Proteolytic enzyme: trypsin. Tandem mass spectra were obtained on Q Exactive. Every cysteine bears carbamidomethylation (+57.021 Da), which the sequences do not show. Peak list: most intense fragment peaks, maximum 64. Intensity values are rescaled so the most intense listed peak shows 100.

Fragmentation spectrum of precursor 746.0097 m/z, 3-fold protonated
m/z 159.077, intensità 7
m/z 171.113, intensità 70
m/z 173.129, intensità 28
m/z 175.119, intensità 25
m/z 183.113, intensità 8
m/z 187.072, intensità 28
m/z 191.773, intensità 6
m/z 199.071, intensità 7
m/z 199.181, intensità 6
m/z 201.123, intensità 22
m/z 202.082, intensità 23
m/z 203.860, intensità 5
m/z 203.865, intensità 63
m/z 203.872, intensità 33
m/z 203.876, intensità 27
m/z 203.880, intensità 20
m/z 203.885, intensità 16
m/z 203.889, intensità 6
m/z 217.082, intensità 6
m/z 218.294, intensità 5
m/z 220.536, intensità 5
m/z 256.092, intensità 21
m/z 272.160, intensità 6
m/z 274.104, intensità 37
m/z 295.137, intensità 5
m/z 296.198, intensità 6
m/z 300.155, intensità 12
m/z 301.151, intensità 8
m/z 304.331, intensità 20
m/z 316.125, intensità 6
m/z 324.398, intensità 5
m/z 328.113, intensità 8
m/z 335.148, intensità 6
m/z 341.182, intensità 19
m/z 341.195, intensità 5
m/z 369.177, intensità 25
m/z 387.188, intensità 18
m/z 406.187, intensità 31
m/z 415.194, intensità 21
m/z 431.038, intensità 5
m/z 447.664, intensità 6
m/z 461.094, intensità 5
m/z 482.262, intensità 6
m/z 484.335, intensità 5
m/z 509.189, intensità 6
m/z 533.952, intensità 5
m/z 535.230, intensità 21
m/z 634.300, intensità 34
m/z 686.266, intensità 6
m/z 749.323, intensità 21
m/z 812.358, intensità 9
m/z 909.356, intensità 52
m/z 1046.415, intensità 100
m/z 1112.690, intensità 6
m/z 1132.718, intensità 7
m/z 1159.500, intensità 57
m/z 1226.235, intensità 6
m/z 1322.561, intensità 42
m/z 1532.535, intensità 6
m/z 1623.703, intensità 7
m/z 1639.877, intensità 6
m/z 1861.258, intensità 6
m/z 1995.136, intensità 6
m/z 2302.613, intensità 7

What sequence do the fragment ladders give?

For precursor m/z 746.0097 and charge 3+: neutral mass 2235.007 Da.

The y series goes from the C-terminus, and its starting value is water plus a proton (19.018):
y1 175.119: +156.101 = R
y2 335.148: +160.029 = C(+57.02)
y3 406.187: +71.039 = A
y4 535.230: +129.043 = E
y5 634.300: +99.070 = V
y6 749.323: +115.023 = D
y7 909.356: +160.033 = C(+57.02)
y8 1046.415: +137.059 = H
y9 1159.500: +113.085 = L/I
y10 1322.561: +163.061 = Y
MH+ minus the last y ion: 913.45 = a gap, not read here

Reading from the N-terminal end, the b series starts at a proton (1.007):
b2 171.113: +170.106 = tentatively A + V, or G + L/I, order unknown
b3 300.155: +129.042 = E
b4 387.188: +87.033 = S

The complement of y 1322.561 lies 527.27 from b 387.188: a gap, not read here

Sequence with mass gaps: <gap 170.106>ES<gap 527.27>YLHCDVEACR. L = Leu or Ile.

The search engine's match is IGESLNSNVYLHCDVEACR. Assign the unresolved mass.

Gap 170.106 -> IG (170.106)
Gap 527.27 -> LNSNV (527.270)
Peptide mass: 2235.005 Da (calculated).

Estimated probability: 0.99
Assignments:
ion	m/z
int. GE-CO	159.077
b2	171.113
int. SL-CO	173.129
y1	175.119
int. SL-H2O	183.113
int. GE	187.072
int. ES-H2O	199.071
int. SL	201.123
int. NS	202.082
int. ES	217.082
int. GES-H2O	256.092
a3	272.160
int. GES	274.104
b3	300.155
int. SNV	301.151
int. NSN	316.125
y2	335.148
b4-H2O	369.177
b4	387.188
y3	406.187
int. NSNV	415.194
b5-H2O	482.262
y4	535.230
y5	634.300
y6	749.323
y7	909.356
y8	1046.415
y9	1159.500
y10	1322.561